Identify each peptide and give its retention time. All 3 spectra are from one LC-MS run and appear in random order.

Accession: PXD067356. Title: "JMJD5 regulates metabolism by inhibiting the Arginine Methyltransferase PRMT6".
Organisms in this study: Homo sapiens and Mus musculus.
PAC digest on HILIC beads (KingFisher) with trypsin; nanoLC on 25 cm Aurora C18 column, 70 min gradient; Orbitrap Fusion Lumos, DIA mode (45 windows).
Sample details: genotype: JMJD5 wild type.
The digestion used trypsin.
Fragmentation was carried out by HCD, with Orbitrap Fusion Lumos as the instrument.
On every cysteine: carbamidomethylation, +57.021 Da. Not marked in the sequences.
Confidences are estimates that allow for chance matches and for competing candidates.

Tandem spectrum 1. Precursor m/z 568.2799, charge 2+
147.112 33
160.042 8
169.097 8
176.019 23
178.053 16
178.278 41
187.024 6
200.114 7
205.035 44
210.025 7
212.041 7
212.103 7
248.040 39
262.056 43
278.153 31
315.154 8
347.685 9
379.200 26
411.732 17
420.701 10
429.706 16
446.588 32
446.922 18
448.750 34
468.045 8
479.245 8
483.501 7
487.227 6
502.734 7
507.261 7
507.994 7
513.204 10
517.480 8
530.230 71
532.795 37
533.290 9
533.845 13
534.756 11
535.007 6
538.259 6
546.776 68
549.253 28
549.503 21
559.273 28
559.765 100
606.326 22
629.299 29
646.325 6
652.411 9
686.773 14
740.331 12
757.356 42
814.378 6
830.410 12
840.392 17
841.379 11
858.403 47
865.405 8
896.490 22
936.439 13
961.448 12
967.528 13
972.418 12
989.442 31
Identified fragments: 147.112 y1, 200.114 b1, 278.153 y2, 315.154 b6++, 379.200 y3, 420.701 b8-H2O++, 429.706 b8++, 507.261 y4, 513.204 b5-NH3, 530.230 b5, 559.273 prec-H2O++, 559.765 prec-NH3++, 606.326 y5, 629.299 b6, 740.331 b7-NH3, 757.356 b7, 830.410 a8, 840.392 b8-H2O, 841.379 b8-NH3, 858.403 b8, 865.405 y8, 936.439 y9, 961.448 a9, 972.418 b9-NH3, 989.442 b9
Match: (carb)-RASGDVQTMK
Reliability: probable, 85%
Runners-up: none of these, outside chance, 15%
tR = 17.8 min

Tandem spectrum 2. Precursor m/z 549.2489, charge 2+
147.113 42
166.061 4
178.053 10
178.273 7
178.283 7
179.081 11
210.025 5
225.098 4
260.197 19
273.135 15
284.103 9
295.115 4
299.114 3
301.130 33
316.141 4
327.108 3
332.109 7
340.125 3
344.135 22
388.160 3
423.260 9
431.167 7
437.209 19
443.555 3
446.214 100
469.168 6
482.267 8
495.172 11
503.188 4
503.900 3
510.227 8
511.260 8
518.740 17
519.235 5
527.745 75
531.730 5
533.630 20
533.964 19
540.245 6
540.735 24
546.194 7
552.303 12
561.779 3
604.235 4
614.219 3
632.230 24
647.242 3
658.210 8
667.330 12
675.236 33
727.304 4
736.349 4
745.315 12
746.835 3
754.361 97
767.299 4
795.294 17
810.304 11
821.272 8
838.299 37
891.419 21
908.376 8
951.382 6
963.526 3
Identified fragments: 147.113 y1, 179.081 a1, 225.098 int. HS, 260.197 y2, 316.141 a2, 332.109 int. SDE, 340.125 int. HSD, 344.135 b2, 423.260 y3, 431.167 b3, 437.209 y7-H2O++, 446.214 y7++, 469.168 int. HSDE, 495.172 int. SDEY, 540.245 prec-H2O++, 540.735 prec-NH3++, 546.194 b4, 552.303 y4, 647.242 a5, 667.330 y5, 675.236 b5, 736.349 y6-H2O, 754.361 y6, 810.304 a6, 838.299 b6, 891.419 y7, 951.382 b7
Match: (carb)-YHSDEYIK
Reliability: probable, 85%
Runners-up: none of these, outside chance, 15%
tR = 25.0 min

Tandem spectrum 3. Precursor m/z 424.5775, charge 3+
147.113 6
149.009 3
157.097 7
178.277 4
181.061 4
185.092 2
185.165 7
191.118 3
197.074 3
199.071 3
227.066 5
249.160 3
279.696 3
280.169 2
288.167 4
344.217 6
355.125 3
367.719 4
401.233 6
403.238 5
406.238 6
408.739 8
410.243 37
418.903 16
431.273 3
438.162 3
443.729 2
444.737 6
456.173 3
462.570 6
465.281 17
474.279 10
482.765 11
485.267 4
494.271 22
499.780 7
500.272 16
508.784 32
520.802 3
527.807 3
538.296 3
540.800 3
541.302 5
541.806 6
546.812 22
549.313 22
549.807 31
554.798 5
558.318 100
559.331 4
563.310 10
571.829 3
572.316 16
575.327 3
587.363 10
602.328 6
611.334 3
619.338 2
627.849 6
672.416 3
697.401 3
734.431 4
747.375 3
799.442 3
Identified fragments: 147.113 y1, 157.097 b1, 288.167 y5++, 418.903 prec-NH3+++, 443.729 y8-NH3++, 499.780 y9-H2O++, 500.272 y9-NH3++, 508.784 y9++, 549.313 y10-H2O++, 549.807 y10-NH3++, 554.798 b10-NH3++, 558.318 y10++, 563.310 b10++, 575.327 y5, 697.401 b6, 747.375 y7
Match: (carb)-IVIRGDRNTGK
Reliability: probable, 85%
Runners-up: none of these, outside chance, 15%
tR = 23.8 min